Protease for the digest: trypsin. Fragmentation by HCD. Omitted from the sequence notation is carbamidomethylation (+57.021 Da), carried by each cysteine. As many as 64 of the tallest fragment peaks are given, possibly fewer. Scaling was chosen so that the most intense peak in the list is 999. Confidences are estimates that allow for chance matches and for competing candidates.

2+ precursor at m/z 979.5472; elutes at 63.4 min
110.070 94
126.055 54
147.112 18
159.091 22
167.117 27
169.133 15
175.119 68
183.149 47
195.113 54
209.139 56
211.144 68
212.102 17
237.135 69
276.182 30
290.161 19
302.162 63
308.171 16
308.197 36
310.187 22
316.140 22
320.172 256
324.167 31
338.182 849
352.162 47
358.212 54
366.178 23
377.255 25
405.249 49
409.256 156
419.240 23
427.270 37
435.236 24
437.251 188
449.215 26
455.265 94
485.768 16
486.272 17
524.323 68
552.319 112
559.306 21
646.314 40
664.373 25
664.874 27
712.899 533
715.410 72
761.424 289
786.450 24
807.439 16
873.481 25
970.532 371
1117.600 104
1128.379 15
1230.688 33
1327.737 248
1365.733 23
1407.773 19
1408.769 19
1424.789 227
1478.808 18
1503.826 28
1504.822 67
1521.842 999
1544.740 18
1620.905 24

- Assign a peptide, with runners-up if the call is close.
  LSHVPPPLFPSAPATLASR
Reliability: 0.99

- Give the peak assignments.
  imm H (110.070), internal PP-CO (167.117), y1 (175.119), internal PL-CO (183.149), internal PP (195.113), internal HV-CO (209.139), internal PL (211.144), internal HV (237.135), internal PPL (308.197), a3 (310.187), b3-H2O (320.172), internal SHV (324.167), b3 (338.182), internal PLF (358.212), internal PPPL (405.249), a4 (409.256), b4-H2O (419.240), b4 (437.251), internal PPLF (455.265), y10++ (485.768), y10++ isotope (486.272), internal PPPLF (552.319), y11++ (559.306), y13++ (664.373), y13++ isotope (664.874), y14++ (712.899), y7 (715.410), y15++ (761.424), y8 (786.450), y9 (873.481), y10 (970.532), y11 (1117.600), y12 (1230.688), y13 (1327.737), y14-NH3 (1407.773), y14-NH3 isotope (1408.769), y14 (1424.789), y15-H2O (1503.826), y15-NH3 (1504.822), y15 (1521.842), y16 (1620.905)

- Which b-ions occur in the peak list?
  b3 and b4.

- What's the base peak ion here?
  Peak m/z 1521.842 -> y15: the last 15 residues (PPPLFPSAPATLASR), charge 1+.

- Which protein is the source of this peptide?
  Heterogeneous nuclear ribonucleoprotein D-like (HNRNPDL, O14979), residues 7 to 25.

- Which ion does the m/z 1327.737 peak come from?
  The ion y13 gives the peak at m/z 1327.737; it corresponds to the last 13 residues (PLFPSAPATLASR), charge 1+.